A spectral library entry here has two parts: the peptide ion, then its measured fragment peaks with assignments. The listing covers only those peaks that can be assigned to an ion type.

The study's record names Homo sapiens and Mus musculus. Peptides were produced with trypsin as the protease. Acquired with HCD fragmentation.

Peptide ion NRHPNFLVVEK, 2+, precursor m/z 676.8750
[
440.232:1.00 <b(7)++>,
489.767:0.87 <b(8)++>,
978.524:0.64 <b(8)>,
383.691:0.42 <b(6)++>,
1077.592:0.40 <b(9)>,
375.224:0.33 <y(3)>,
276.155:0.33 <y(2)>,
1206.637:0.32 <b(10)>,
147.113:0.32 <y(1)>,
879.455:0.31 <b(7)>,
1049.600:0.27 <a(9)>,
258.144:0.27 <y(2)-H2O>,
539.301:0.24 <b(9)++>,
950.534:0.23 <a(8)>,
668.362:0.21 <precursor-NH3++>,
129.102:0.19 <y(1)-H2O>,
603.822:0.16 <b(10)++>,
130.086:0.15 <y(1)-NH3>,
945.544:0.14 <y(8)>,
766.374:0.12 <b(6)>,
474.291:0.12 <y(4)>,
271.151:0.10 <b(2)>,
667.864:0.10 <precursor-H2O++>,
408.209:0.10 <b(3)>,
310.155:0.09 <b(5)++>,
1178.637:0.09 <a(10)>,
851.465:0.09 <a(7)>,
1082.599:0.08 <y(9)>,
254.125:0.07 <b(2)-NH3>,
619.304:0.06 <b(5)>,
110.071:0.06 <immonium H>,
229.119:0.04 <internal VE>,
961.496:0.04 <b(8)-NH3>,
431.716:0.03 <b(7)-NH3++>,
472.253:0.03 <internal PNFL>,
862.436:0.03 <b(7)-NH3>,
481.254:0.02 <b(8)-NH3++>,
359.170:0.02 <internal PNF>,
391.181:0.02 <b(3)-NH3>,
571.324:0.02 <internal PNFLV>,
212.101:0.02 <internal PN>
]
Estimated confidence: 0.99

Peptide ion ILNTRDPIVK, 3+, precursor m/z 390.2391
[
147.113:1.00 <y(1)>,
528.313:1.00 <y(9)++>,
810.447:0.68 <b(7)>,
456.318:0.59 <y(4)>,
246.181:0.58 <y(2)>,
199.180:0.58 <a(2)>,
129.102:0.56 <y(1)-H2O>,
471.771:0.53 <y(8)++>,
130.086:0.52 <y(1)-NH3>,
487.224:0.41 <internal NTRD>,
782.450:0.29 <a(7)>,
228.170:0.12 <y(2)-H2O>,
227.176:0.12 <b(2)>,
211.144:0.12 <internal PI>,
326.173:0.10 <internal DPI>,
183.149:0.09 <internal PI-CO>,
310.212:0.07 <internal PIV>,
414.750:0.05 <y(7)++>,
942.535:0.05 <y(8)>,
485.284:0.04 <internal LNTR>,
923.535:0.04 <b(8)>,
713.389:0.03 <b(6)>
]
Estimated confidence: 0.99

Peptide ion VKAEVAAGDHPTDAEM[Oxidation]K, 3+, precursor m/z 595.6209
[
129.102:1.00 <y(1)-H2O>,
779.344:0.33 <y(15)++>,
562.600:0.19 <y(16)+++>,
807.359:0.18 <y(7)>,
747.348:0.17 <y(15)-CH4SO++>,
228.171:0.14 <b(2)>,
679.305:0.11 <y(13)++>,
629.772:0.10 <y(12)++>,
294.147:0.08 <y(2)>,
743.828:0.08 <y(14)++>,
110.071:0.08 <immonium H>,
300.156:0.08 <internal AEV>,
770.347:0.06 <y(15)-H2O++>,
494.228:0.06 <y(4)>,
743.354:0.06 <y(7)-CH4SO>,
711.826:0.05 <y(14)-CH4SO++>,
647.308:0.05 <y(13)-CH4SO++>,
147.113:0.05 <y(1)>,
589.617:0.05 <precursor-H2O+++>,
299.207:0.05 <b(3)>,
1258.549:0.04 <y(12)>,
371.195:0.04 <internal AEVA>,
1116.465:0.04 <y(10)>,
841.450:0.03 <b(9)>,
734.814:0.03 <y(14)-H2O++>,
276.138:0.03 <y(2)-H2O>
]
Estimated confidence: 0.99

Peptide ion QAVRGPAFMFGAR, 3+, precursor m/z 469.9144
[
120.081:1.00 <immonium F>,
463.911:0.15 <precursor-H2O+++>,
450.247:0.15 <y(4)>,
581.284:0.10 <y(5)>,
663.356:0.08 <b(7)-NH3>,
303.177:0.08 <y(3)>,
175.119:0.08 <y(1)>,
810.425:0.06 <b(8)-NH3>,
604.820:0.06 <y(11)++>,
495.270:0.05 <b(5)-NH3>,
640.340:0.05 <y(12)++>,
728.357:0.04 <y(6)>,
827.447:0.03 <b(8)>,
680.385:0.03 <b(7)>,
809.442:0.03 <b(8)-H2O>
]
Estimated confidence: 0.99